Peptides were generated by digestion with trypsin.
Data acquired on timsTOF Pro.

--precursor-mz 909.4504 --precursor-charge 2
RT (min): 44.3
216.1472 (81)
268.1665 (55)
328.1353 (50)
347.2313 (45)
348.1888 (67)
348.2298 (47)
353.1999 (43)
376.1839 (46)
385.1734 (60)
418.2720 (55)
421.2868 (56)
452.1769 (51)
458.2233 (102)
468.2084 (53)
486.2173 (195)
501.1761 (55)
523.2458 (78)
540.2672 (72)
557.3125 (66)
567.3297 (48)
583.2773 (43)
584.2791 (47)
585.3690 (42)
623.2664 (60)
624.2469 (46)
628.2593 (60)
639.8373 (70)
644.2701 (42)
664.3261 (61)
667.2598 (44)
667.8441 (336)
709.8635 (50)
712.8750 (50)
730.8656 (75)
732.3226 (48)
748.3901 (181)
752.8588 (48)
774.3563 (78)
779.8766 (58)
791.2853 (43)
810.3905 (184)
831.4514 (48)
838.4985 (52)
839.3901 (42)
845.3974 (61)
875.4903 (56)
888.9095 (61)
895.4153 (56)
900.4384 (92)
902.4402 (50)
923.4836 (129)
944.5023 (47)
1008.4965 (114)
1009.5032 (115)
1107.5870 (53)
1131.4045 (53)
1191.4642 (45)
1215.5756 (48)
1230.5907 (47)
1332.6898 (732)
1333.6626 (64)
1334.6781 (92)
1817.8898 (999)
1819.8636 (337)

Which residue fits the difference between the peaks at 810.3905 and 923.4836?
The gap equals 113.0931 and corresponds to leucine or isoleucine (L/I), which has a residue mass of 113.0841.

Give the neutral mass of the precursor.
Evaluating 2 × (m/z − 1.00728) gives 1816.886 Da.

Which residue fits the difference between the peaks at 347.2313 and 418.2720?
That is a gap of 71.0407, so it matches alanine (A) (residue mass 71.0371).

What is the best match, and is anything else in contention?
LEDQPQVLM(+15.99)SGDAATVK
Confidence in the match: 99%
Close rivals: none

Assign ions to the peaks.
| m/z | ion |
|---|---|
| 347.2313 | y3 |
| 418.2720 | y4 |
| 458.2233 | a4 |
| 468.2084 | b4-H2O |
| 486.2173 | b4 |
| 583.2773 | b5 |
| 730.8656 | y14 2+ |
| 748.3901 | y8 |
| 779.8766 | y15-NH3 2+ |
| 810.3905 | b7 |
| 895.4153 | y9 |
| 900.4384 | precursor-H2O 2+ |
| 923.4836 | b8 |
| 944.5023 | y10-CH4SO |
| 1008.4965 | y10 |
| 1009.5032 | y10 iso1 |
| 1107.5870 | y11 |
| 1332.6898 | y13 |
| 1817.8898 | precursor |

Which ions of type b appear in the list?
b4, b5, b7 and b8.